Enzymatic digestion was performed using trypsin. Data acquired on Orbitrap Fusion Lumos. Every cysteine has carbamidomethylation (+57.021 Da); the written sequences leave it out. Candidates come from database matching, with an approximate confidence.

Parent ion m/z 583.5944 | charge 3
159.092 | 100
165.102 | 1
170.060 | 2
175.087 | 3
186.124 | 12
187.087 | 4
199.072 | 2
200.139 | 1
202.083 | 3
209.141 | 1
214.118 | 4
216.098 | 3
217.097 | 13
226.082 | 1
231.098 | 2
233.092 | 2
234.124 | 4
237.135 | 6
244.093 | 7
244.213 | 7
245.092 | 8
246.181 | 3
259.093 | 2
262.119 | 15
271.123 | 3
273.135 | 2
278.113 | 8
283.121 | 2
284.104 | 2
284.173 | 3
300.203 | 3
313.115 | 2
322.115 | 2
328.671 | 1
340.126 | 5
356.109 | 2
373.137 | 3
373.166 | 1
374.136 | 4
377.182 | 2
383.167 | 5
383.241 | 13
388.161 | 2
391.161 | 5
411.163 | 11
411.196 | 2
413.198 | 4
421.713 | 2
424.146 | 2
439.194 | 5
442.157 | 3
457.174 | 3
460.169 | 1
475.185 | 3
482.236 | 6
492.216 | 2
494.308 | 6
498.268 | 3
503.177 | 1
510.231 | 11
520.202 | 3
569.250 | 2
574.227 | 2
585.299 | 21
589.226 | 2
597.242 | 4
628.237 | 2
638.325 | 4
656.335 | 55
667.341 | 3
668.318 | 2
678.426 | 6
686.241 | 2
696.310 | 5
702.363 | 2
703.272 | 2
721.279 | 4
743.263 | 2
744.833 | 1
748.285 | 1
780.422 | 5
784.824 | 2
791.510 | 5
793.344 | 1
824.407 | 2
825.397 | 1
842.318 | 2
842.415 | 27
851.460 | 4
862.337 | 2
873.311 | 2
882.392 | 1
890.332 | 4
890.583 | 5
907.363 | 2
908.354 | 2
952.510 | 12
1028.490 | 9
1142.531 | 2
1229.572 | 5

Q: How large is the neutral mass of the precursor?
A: M = (m/z − 1.00728) × 3 = 1747.761 Da.

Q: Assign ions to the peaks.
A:
mz,ion
159.09,imm W
656.34,y(6)+
842.42,y(7)+
585.30,y(5)+
262.12,b(2)+
383.24,y(3)+
411.16,ASDH internal
1028.49,y(8)+
245.09,b(2)-NH3+
244.09,NE internal
237.14,HV internal
340.13,SDH internal
391.16,b(3)+
1229.57,y(10)+
439.19,SDHV internal
374.14,b(3)-NH3+
413.20,y(7)-NH3++
638.33,y(6)-H2O+
721.28,b(6)+
234.12,a(2)+
890.33,b(7)-NH3+
246.18,y(2)+
202.08,SN internal
520.20,b(4)+
373.14,NEE internal
498.27,y(4)+
216.10,NE-CO internal
824.41,y(7)-H2O+
703.27,b(6)-H2O+
259.09,EE internal
421.71,y(7)++
907.36,b(7)+
388.16,SNW internal
231.10,EE-CO internal
322.12,SDH-H2O internal
1142.53,y(9)+
589.23,b(5)-H2O+
460.17,NEES internal
503.18,b(4)-NH3+
825.40,y(7)-NH3+
328.67,y(6)++
373.17,WW internal
226.08,NE-H2O internal
209.14,HV-CO internal

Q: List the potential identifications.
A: FNEESNWWASDHVK, very strong, 99%
Probably mixed in: YNVIAIPIHK (2+), giving b(2)+ 278.11, y(2)+ 284.17, b(3)+ 377.18, y(4)+ 494.31, y(6)+ 678.43, y(7)+ 791.51, y(8)+ 890.58